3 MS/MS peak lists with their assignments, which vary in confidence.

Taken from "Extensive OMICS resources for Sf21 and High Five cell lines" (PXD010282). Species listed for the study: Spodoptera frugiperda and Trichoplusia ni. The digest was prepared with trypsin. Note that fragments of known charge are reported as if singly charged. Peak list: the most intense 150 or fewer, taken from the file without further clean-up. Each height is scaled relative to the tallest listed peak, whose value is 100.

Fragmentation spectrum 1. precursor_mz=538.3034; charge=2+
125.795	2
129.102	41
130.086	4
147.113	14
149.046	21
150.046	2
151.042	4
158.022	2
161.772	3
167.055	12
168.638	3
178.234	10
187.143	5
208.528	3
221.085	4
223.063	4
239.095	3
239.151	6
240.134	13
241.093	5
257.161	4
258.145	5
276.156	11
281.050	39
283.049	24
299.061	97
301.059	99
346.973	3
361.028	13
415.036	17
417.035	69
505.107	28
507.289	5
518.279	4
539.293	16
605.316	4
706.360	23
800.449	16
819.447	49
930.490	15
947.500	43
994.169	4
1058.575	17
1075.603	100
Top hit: KQITSLEEK 99%
PTMs: none | Calculated monoisotopic mass: 1074.5921 Da | Precursor error: +0.1 ppm | Cleavages seen: 7 of 8 | Source protein: Nucleoprotein TPR (LOC113495827, A0A7E5VQQ7)
Fragment assignments: 129.102 (y1-H2O), 130.086 (y1-NH3), 147.113 (y1), 239.151 (b2-H2O), 240.134 (b2-NH3), 257.161 (b2), 258.145 (y2-H2O), 276.156 (y2), 518.279 (y4), 605.316 (y5), 706.360 (y6), 800.449 (b7), 819.447 (y7), 930.490 (y8-NH3), 947.500 (y8), 1075.603 (prec)

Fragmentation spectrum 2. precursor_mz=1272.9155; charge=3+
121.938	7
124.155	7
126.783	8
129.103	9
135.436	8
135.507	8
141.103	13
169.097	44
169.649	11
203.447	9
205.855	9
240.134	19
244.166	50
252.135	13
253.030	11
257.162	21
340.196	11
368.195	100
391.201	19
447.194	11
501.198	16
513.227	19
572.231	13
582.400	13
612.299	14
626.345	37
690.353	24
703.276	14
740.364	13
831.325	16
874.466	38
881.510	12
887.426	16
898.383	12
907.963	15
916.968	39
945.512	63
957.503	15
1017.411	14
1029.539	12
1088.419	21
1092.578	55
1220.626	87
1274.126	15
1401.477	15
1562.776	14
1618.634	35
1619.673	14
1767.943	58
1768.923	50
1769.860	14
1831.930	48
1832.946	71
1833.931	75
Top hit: AMAGGDEAAGGEAGADSAEPAAQPATDQVQFAALGELM[+15.9949]PK 90%
PTMs: oxidation on M38 | Calculated monoisotopic mass: 3815.7254 Da | Precursor error: -0.2 ppm | Cleavages seen: 14 of 39 | Source protein: Fatty acid synthase (LOC113498344, A0A7E5W0P0)
Fragment assignments: 129.103 (y1-H2O), 240.134 (int. PAA), 244.166 (y2), 368.195 (int. PAAQ), 391.201 (y3), 447.194 (int. GELM[+15.9949]), 612.299 (int. PATDQV), 690.353 (y6), 703.276 (b8), 831.325 (b10), 874.466 (y8), 881.510 (y9-CH4SO), 907.963 (y17-NH3++), 945.512 (y9), 1017.411 (b12), 1088.419 (b13), 1092.578 (y10), 1220.626 (y11), 1562.776 (y14), 1618.634 (b19), 1831.930 (y17), 1832.946 (y17 isotope)

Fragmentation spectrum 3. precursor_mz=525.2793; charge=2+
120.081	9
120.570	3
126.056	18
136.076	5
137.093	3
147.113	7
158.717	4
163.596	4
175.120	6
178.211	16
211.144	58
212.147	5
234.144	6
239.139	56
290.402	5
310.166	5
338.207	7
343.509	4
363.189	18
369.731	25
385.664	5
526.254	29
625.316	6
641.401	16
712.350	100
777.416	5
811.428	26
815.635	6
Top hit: not identified